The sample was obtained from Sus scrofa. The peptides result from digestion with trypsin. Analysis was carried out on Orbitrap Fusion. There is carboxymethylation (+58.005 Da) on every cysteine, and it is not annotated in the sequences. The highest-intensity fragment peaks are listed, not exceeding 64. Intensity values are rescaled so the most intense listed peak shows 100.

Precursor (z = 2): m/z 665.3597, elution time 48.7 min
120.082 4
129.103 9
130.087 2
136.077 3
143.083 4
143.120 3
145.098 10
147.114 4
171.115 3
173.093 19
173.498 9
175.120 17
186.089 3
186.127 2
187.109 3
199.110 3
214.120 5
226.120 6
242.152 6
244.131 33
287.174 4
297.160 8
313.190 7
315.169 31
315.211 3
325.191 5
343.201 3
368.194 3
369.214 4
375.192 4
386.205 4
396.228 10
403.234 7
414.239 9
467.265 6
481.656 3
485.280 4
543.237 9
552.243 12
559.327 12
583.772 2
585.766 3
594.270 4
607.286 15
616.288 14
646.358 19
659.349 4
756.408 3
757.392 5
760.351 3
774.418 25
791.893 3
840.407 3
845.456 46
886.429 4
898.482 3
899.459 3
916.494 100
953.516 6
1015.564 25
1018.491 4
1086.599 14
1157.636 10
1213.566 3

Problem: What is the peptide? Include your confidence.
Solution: TAAAVAAQSGVLDR 99%

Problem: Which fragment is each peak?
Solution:
mz,ion
916.49,y9
845.46,y8
244.13,b3
315.17,b4
1015.56,y10
774.42,y7
646.36,y6
173.09,b2
175.12,y1
1086.60,y11
559.33,y5
1157.64,y12
396.23,b5-H2O
145.10,a2
414.24,b5
297.16,b4-H2O
403.23,y3
313.19,int. AAAV
242.15,int. AAV
226.12,b3-H2O
467.27,b6-H2O
214.12,int. AAA
757.39,y7-NH3
485.28,b6
287.17,a4
143.08,int. AA
386.21,y3-NH3
899.46,y9-NH3
756.41,y7-H2O
898.48,y9-H2O
171.12,int. AV
143.12,int. AV-CO

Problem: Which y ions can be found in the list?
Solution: y1, y3, y5, y6, y7, y8, y9, y10, y11 and y12.